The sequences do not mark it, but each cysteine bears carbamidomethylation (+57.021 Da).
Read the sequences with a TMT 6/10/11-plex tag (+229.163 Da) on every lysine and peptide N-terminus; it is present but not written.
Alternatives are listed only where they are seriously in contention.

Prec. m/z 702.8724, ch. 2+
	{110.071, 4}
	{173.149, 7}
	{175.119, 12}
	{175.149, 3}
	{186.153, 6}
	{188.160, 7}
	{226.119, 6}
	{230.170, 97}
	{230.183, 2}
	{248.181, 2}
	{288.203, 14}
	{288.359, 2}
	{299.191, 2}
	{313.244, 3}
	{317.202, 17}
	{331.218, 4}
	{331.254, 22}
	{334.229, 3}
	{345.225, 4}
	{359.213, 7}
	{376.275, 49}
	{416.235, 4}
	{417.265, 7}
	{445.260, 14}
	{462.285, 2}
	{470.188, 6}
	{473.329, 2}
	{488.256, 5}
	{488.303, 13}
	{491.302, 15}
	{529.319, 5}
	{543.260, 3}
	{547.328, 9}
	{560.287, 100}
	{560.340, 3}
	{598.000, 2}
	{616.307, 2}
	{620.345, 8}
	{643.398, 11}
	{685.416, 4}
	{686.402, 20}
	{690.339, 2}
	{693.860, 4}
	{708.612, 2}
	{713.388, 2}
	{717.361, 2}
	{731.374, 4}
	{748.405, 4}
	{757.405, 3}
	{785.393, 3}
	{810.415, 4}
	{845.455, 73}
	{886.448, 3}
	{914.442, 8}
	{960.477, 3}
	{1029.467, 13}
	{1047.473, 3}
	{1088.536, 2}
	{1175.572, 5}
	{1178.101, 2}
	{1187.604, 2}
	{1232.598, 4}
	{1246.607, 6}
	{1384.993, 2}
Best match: SQDPQEDK
Posterior probability: 99%
Alternative assignments: -
Elemental formula: C53[13C]8H99N13[15N]2O22; Theoretical neutral mass: 1403.7298 Da; Organism: Homo sapiens; Residues the ladder does not order: none
Labelled peaks:
	{110.071, 4} = unknown
	{173.149, 7} = unknown
	{175.119, 12} = unknown
	{175.149, 3} = unknown
	{186.153, 6} = unknown
	{188.160, 7} = unknown
	{226.119, 6} = int PQ
	{230.170, 97} = whole tag
	{230.183, 2} = unknown
	{248.181, 2} = unknown
	{288.203, 14} = unknown
	{288.359, 2} = unknown
	{299.191, 2} = unknown
	{313.244, 3} = unknown
	{317.202, 17} = b1+
	{331.218, 4} = unknown
	{331.254, 22} = unknown
	{334.229, 3} = unknown
	{345.225, 4} = unknown
	{359.213, 7} = unknown
	{376.275, 49} = y1+
	{416.235, 4} = unknown
	{417.265, 7} = a2+
	{445.260, 14} = b2+
	{462.285, 2} = unknown
	{470.188, 6} = int DPQE
	{473.329, 2} = unknown
	{488.256, 5} = unknown
	{488.303, 13} = unknown
	{491.302, 15} = y2+
	{529.319, 5} = unknown
	{543.260, 3} = b3-NH3+
	{547.328, 9} = unknown
	{560.287, 100} = b3+
	{560.340, 3} = unknown
	{598.000, 2} = unknown
	{616.307, 2} = unknown
	{620.345, 8} = y3+
	{643.398, 11} = unknown
	{685.416, 4} = unknown
	{686.402, 20} = unknown
	{690.339, 2} = unknown
	{693.860, 4} = precursor-H2O++
	{708.612, 2} = unknown
	{713.388, 2} = unknown
	{717.361, 2} = unknown
	{731.374, 4} = y4-NH3+
	{748.405, 4} = y4+
	{757.405, 3} = a5+
	{785.393, 3} = b5+
	{810.415, 4} = unknown
	{845.455, 73} = y5+
	{886.448, 3} = a6+
	{914.442, 8} = b6+
	{960.477, 3} = y6+
	{1029.467, 13} = b7+
	{1047.473, 3} = unknown
	{1088.536, 2} = y7+
	{1175.572, 5} = unknown
	{1178.101, 2} = unknown
	{1187.604, 2} = unknown
	{1232.598, 4} = unknown
	{1246.607, 6} = unknown
	{1384.993, 2} = unknown

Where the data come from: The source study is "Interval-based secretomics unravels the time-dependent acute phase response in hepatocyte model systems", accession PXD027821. Species: Homo sapiens. The sample: material: secretome (cell culture supernatant). Protease: trypsin. MS instrument: Q Exactive.